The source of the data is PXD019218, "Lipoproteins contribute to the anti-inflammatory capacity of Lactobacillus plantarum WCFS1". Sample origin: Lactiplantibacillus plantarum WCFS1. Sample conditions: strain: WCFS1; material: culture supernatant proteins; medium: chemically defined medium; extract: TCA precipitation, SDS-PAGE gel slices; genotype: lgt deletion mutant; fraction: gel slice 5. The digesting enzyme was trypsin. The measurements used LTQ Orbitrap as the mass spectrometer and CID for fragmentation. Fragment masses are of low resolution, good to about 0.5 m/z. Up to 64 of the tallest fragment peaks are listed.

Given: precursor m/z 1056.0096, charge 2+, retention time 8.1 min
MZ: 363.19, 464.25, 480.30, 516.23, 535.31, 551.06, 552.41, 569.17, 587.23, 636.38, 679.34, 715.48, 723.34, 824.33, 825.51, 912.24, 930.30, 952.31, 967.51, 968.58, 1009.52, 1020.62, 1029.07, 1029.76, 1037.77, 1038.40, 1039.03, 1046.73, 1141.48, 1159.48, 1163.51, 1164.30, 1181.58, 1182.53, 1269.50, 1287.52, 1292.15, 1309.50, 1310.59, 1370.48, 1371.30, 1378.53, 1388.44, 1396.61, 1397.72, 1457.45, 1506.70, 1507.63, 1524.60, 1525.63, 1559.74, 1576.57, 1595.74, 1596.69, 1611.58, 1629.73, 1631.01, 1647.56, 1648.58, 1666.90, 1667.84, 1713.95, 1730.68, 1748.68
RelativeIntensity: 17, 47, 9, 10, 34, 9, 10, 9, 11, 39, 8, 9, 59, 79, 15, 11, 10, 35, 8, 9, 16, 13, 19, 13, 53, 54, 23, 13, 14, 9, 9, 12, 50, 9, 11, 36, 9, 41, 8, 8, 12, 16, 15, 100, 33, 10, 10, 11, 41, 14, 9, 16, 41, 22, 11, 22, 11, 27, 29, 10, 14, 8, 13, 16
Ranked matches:
* ASSQAAAQSQQTQTSTATTSR [0.99]
Modified residues: none
Mass error: +7.6 ppm
Explained intensity: 76%
Bond coverage: 14 of 20
Taxon: Lactiplantibacillus plantarum
Neutral mass: 2110.005 Da
Order not shown by the fragments: S2-A5, Q11-T12, T19-R21
Peak annotations: 363.19 [y3]; 464.25 [y4]; 535.31 [y5]; 636.38 [y6]; 723.34 [y7]; 824.33 [y8]; 952.31 [y9]; 1181.58 [y11]; 1309.50 [y12]; 1396.61 [y13]; 1524.60 [y14]; 1595.74 [y15]; 1666.90 [y16]; 1020.62 [y20 2+]; 516.23 [b6]; 587.23 [b7]; 715.48 [b8]; 930.30 [b10]; 1159.48 [b12]; 1287.52 [b13]; 1388.44 [b14]; 1576.57 [b16]; 1647.56 [b17]; 1748.68 [b18]; 1163.51 [y11-H2O]; 1378.53 [y13-H2O]; 1506.70 [y14-H2O]; 1507.63 [y14-NH3]; 569.17 [b7-H2O]; 912.24 [b10-H2O]; 1141.48 [b12-H2O]; 1269.50 [b13-H2O]; 1370.48 [b14-H2O]; 1559.74 [b16-NH3]; 1629.73 [b17-H2O]; 1730.68 [b18-H2O]; 825.51 [y8 13C]; 1182.53 [y11 13C]; 1310.59 [y12 13C]; 1397.72 [y13 13C]; 1525.63 [y14 13C]; 1596.69 [y15 13C]; 1648.58 [b17 13C]